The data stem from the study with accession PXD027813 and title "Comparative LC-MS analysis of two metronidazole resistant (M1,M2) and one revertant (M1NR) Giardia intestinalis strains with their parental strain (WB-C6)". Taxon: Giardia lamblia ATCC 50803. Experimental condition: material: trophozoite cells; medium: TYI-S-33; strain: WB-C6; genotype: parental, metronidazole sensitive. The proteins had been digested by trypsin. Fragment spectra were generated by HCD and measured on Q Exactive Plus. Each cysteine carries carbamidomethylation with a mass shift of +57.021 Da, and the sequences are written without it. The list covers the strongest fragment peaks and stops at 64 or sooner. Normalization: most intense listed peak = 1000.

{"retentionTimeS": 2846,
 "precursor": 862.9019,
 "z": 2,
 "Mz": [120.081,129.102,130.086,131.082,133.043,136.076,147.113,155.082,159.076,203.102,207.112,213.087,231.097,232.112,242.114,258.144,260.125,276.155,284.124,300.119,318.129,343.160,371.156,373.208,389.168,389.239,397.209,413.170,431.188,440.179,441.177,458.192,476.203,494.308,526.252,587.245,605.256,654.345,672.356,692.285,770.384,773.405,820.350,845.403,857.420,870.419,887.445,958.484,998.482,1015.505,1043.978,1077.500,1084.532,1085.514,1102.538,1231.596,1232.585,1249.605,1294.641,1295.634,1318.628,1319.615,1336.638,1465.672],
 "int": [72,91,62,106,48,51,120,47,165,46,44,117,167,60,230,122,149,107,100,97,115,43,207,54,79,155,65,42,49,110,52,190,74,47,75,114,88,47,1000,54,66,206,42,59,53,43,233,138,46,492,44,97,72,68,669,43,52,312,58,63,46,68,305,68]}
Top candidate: SATESFSGANTPGEIEK
Reliability: 0.99
Other possibilities: nothing close
Mods: none
Calculated monoisotopic mass: 1723.7901 Da
Precursor error: -0.5 ppm
Explained intensity: 86%
Protein match: Protein disulfide isomerase (GL50803_0029487, E2RTR8)
Position in protein: 211-227
Assignments: {"120.08": "imm. F", "129.10": "y_1-H2O", "130.09": "y_1-NH3", "131.08": "a_2", "147.11": "y_1", "155.08": "int(PG)", "159.08": "b_2", "203.10": "int(TE-CO)", "213.09": "int(TE-H2O)", "231.10": "int(TE)", "242.11": "b_3-H2O", "258.14": "y_2-H2O", "260.13": "b_3", "276.16": "y_2", "284.12": "int(PGE)", "300.12": "int(TES-H2O)", "318.13": "int(TES)", "371.16": "b_4-H2O", "389.17": "b_4", "389.24": "y_3", "397.21": "int(PGEI)", "458.19": "b_5-H2O", "476.20": "b_5", "526.25": "int(PGEIE)", "605.26": "b_6-H2O", "654.35": "y_6-H2O", "672.36": "y_6", "692.29": "b_7-H2O", "773.41": "y_7", "820.35": "b_9-H2O", "870.42": "y_8-NH3", "887.45": "y_8", "958.48": "y_9", "998.48": "y_10-NH3", "1015.51": "y_10", "1084.53": "y_11-H2O", "1085.51": "y_11-NH3", "1102.54": "y_11", "1231.60": "y_12-H2O", "1232.59": "y_12-NH3", "1249.61": "y_12", "1318.63": "y_13-H2O", "1319.62": "y_13-NH3", "1336.64": "y_13", "1465.67": "y_14"}